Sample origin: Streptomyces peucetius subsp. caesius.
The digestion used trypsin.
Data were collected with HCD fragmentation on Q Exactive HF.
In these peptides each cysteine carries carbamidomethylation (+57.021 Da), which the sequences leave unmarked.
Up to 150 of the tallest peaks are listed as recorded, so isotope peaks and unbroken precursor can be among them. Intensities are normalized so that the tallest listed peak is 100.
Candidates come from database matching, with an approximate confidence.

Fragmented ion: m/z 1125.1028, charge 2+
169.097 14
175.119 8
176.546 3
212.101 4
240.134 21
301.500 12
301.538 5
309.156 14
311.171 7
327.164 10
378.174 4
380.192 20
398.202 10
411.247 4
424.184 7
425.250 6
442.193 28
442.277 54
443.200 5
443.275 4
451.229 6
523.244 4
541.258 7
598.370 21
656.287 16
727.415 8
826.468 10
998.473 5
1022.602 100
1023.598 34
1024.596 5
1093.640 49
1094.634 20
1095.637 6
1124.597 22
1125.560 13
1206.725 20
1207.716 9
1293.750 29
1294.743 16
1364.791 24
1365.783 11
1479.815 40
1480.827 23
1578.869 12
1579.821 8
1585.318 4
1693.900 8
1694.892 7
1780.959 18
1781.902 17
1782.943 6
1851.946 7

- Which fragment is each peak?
  169.10 (int. AP); 175.12 (y1); 212.10 (b3-H2O); 240.13 (int. APA); 309.16 (b4-H2O); 311.17 (int. APAA); 327.16 (b4); 380.19 (b5-H2O); 398.20 (b5); 425.25 (y4-NH3); 442.19 (int. PAASD); 442.28 (y4); 443.20 (int. PAASD M+1); 451.23 (b6-H2O); 541.26 (int. PAASDV); 598.37 (y6); 727.42 (y7); 826.47 (y8); 1022.60 (y10); 1023.60 (y10 M+1); 1024.60 (y10 M+2); 1093.64 (y11); 1094.63 (y11 M+1); 1095.64 (y11 M+2); 1206.73 (y12); 1293.75 (y13); 1294.74 (y13 M+1); 1364.79 (y14); 1365.78 (y14 M+1); 1479.82 (y15); 1480.83 (y15 M+1); 1578.87 (y16); 1693.90 (y17); 1694.89 (y17 M+1); 1780.96 (y18); 1851.95 (y19)

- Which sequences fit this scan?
  ASAPAASDVDASLAPVVEGVPGLR
Certainty: probable
Close rivals: none

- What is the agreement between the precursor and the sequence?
  Calculation gives m/z 1125.0922, hence an error of +9.4 ppm.

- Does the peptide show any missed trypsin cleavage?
  No.

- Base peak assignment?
  Peak at m/z 1022.602, assigned y10: the last 10 residues (PVVEGVPGLR), charge 1+.